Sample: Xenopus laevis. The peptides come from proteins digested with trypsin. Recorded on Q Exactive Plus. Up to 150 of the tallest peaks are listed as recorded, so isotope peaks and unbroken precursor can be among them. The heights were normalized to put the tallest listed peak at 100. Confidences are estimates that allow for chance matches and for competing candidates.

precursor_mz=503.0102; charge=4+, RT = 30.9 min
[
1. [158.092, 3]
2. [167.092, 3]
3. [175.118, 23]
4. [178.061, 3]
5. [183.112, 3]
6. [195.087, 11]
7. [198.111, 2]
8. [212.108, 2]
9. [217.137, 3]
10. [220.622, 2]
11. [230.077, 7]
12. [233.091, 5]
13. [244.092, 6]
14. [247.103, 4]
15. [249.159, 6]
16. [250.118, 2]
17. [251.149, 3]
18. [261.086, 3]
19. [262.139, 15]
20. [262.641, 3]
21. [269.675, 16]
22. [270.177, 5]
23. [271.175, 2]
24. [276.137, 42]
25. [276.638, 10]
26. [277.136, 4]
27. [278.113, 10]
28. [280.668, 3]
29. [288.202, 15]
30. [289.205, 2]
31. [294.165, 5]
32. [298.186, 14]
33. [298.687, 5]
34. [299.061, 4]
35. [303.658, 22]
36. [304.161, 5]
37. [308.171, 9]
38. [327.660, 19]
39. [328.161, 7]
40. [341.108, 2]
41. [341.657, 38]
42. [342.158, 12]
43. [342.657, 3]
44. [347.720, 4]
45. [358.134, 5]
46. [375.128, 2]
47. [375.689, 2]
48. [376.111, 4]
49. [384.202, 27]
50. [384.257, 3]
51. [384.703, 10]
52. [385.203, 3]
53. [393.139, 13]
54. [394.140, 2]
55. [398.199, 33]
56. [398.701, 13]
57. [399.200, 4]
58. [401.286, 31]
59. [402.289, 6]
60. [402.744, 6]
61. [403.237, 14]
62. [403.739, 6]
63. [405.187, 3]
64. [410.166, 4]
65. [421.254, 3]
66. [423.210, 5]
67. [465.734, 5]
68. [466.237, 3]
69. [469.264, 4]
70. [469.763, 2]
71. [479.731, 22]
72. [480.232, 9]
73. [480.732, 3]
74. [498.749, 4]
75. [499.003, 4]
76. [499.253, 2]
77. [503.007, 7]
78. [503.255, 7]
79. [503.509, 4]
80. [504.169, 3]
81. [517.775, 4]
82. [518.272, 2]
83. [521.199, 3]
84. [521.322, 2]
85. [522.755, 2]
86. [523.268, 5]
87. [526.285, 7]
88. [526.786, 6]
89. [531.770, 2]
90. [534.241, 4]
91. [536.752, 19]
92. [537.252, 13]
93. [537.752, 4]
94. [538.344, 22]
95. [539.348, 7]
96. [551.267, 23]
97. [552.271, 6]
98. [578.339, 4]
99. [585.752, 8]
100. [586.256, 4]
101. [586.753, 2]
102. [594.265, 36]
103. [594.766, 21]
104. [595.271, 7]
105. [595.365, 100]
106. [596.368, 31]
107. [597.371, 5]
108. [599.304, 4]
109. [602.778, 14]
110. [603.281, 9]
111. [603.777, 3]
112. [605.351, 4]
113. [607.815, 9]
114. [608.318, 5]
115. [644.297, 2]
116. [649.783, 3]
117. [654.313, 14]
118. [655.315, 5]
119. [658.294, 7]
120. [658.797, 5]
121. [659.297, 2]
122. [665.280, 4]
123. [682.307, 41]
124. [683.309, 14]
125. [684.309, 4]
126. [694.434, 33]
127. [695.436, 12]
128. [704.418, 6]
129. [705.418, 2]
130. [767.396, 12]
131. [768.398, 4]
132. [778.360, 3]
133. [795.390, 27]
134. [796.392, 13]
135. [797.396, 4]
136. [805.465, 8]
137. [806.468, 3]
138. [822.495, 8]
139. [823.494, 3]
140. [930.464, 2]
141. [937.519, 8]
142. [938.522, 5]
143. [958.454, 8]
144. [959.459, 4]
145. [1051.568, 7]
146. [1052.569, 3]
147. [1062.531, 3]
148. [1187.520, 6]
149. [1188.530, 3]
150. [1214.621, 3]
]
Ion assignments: 595.365: y5, 276.137: b4++, 682.307: b5, 341.657: b5++, 594.265: b9++, 694.434: y6, 398.199: b6++, 401.286: y3, 596.368: y5 isotope, 795.390: b6, 551.267: b4, 175.118: y1, 538.344: y4, 479.731: b7++, 594.766: b9++ isotope, 536.752: b8++, 269.675: y4++, 288.202: y2, 403.237: y7-NH3++, 654.313: a5, 298.186: y5++, 683.309: b5 isotope, 537.252: b8++ isotope, 796.392: b6 isotope, 393.139: internal-YND, 398.701: b6++ isotope, 342.158: b5++ isotope, 695.436: y6 isotope, 767.396: a6, 195.087: internal-GH, 276.638: b4++ isotope, 278.113: internal-YN, 308.171: internal-GHL, 607.815: y10++, 480.232: b7++ isotope, 585.752: b9-NH3++, 822.495: y7, 937.519: y8, 805.465: y7-NH3, 958.454: b7, 526.285: y9++, 503.255: p++++ isotope, 595.271: b9++ 2nd isotope, 658.294: b10++, 230.077: internal-ND, 539.348: y4 isotope, 503.007: p++++, 1051.568: y9, 552.271: b4 isotope, 526.786: y9++ isotope, 402.289: y3 isotope, 1187.520: b9, 244.092: internal-DQ, 403.739: y7-NH3++ isotope, 294.165: b2, 358.134: internal-NDQ, 523.268: a4, 597.371: y5 2nd isotope, 608.318: y10++ isotope, 270.177: y4++ isotope, 655.315: a5 isotope, 423.210: b3, 938.522: y8 isotope, 298.687: y5++ isotope, 658.797: b10++ isotope, 665.280: b5-NH3, 499.003: p-NH3++++ isotope, 684.309: b5 2nd isotope, 347.720: y6++, 517.775: y9-NH3++, 537.752: b8++ 2nd isotope, 768.398: a6 isotope, 586.256: b9-NH3++ isotope, 469.264: y8++, 498.749: p-NH3++++, 503.509: p++++ 2nd isotope, 534.241: b4-NH3, 599.304: y10-NH3++, 797.396: b6 2nd isotope, 399.200: b6++ 2nd isotope, 959.459: b7 isotope, 578.339: y5-NH3, 167.092: internal-GH-CO, 823.494: y7 isotope, 806.468: y7-NH3 isotope, 342.657: b5++ 2nd isotope, 649.783: b10-NH3++, 1052.569: y9 isotope, 521.199: internal-YNDQ, 1188.530: b9 isotope, 421.254: internal-GHLL, 778.360: b6-NH3, 384.257: y3-NH3, 480.732: b7++ 2nd isotope, 158.092: y1-NH3, 1214.621: y10, 251.149: internal-HL, 659.297: b10++ 2nd isotope, 271.175: y2-NH3, 469.763: y8++ isotope, 250.118: internal-YN-CO, 930.464: a7, 521.322: y4-NH3, 586.753: b9-NH3++ 2nd isotope, 212.108: b3++, 394.140: internal-YND isotope, 289.205: y2 isotope, 499.253: p-NH3++++ 2nd isotope
Suggested sequence: HREQMIYNDQVGHLLR 99%
Calculated mass: 2008.0061 Da | Matched intensity: 82% | Cleavages seen: 14 of 15 | Measured neutral mass: 2008.012 Da